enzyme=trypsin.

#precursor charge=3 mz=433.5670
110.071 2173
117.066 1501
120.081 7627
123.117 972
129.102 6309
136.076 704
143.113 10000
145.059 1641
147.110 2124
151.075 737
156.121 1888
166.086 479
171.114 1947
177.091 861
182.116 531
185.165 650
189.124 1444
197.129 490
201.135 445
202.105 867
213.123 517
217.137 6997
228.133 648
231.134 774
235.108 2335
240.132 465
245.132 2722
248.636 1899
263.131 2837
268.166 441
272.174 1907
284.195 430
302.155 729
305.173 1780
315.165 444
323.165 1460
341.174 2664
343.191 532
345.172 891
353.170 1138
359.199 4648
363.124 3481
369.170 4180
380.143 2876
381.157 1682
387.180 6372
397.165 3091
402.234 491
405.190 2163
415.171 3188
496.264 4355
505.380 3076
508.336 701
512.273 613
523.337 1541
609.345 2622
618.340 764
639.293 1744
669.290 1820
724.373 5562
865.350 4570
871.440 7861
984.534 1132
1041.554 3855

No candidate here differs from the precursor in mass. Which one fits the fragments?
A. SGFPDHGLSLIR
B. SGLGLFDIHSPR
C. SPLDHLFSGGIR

SGLGLFDIHSPR, option B. The counts of b and y ions that match are 1 for A, 12 for B and 0 for C.

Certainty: 0.99
Peak labels:
immonium H 110.071
a(2) 117.066
immonium F 120.081
b(2) 145.059
int. GLG 228.133
b(3)-H2O 240.132
y(4)++ 248.636
y(2) 272.174
int. LGL 284.195
y(5)++ 305.173
b(4) 315.165
y(3) 359.199
y(4) 496.264
y(9)-H2O++ 512.273
y(5) 609.345
y(6) 724.373
y(7) 871.440
y(8) 984.534
y(9) 1041.554